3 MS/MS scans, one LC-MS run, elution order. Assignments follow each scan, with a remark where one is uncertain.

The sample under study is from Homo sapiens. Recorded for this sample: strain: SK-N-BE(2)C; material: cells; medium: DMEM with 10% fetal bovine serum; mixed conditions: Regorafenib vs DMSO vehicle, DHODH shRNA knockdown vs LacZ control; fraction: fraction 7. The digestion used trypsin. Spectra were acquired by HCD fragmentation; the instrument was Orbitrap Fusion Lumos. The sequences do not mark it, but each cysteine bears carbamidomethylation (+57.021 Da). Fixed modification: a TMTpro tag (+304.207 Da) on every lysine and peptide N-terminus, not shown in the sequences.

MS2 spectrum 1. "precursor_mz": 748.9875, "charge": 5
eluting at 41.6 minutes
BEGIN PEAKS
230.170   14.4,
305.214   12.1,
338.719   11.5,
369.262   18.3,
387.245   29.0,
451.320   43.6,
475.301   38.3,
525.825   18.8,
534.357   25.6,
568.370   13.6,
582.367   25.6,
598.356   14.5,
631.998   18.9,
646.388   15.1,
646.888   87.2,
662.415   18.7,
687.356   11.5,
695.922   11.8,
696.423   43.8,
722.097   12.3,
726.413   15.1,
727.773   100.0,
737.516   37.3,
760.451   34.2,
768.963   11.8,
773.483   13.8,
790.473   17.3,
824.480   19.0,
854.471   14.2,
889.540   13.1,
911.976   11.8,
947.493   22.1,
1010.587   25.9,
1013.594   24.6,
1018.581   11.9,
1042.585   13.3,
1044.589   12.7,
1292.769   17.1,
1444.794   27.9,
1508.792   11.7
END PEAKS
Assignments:
m/z 451.320: y1
m/z 338.719: y3²⁺
m/z 773.483: y4
m/z 387.245: y4²⁺
m/z 911.976: b12²⁺
m/z 947.493: b13²⁺
m/z 631.998: b13³⁺
m/z 305.214: tag ion
Peptide: RCLPIHQQHNYAAPSPYVESEDAPPQK (uncertain, 60%)

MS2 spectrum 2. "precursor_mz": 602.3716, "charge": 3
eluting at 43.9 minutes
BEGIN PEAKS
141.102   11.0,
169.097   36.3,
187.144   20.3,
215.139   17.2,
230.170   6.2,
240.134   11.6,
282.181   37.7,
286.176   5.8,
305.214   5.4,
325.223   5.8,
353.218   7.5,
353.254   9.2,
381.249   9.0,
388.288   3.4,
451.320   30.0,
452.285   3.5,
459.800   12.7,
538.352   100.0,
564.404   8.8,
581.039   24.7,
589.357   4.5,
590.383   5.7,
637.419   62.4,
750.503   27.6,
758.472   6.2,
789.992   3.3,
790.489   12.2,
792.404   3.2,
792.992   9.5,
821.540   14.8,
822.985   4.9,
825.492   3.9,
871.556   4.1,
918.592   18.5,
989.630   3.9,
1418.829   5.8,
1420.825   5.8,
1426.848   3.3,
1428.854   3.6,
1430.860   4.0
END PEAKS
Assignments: no ion series assigned
Peptide: no confident match

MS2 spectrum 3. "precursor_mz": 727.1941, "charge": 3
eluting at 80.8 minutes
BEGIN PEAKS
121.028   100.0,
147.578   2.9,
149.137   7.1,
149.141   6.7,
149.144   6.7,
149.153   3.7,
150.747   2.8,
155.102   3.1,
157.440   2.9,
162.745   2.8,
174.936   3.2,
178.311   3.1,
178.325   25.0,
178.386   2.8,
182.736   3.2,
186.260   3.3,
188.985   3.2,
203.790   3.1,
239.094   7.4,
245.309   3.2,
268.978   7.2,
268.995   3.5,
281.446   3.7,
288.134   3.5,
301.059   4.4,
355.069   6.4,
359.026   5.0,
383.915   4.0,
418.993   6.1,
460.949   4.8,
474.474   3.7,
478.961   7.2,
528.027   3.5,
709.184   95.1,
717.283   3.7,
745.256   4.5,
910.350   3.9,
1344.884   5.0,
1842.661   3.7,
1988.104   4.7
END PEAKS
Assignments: no ion series assigned
Peptide: no reliable match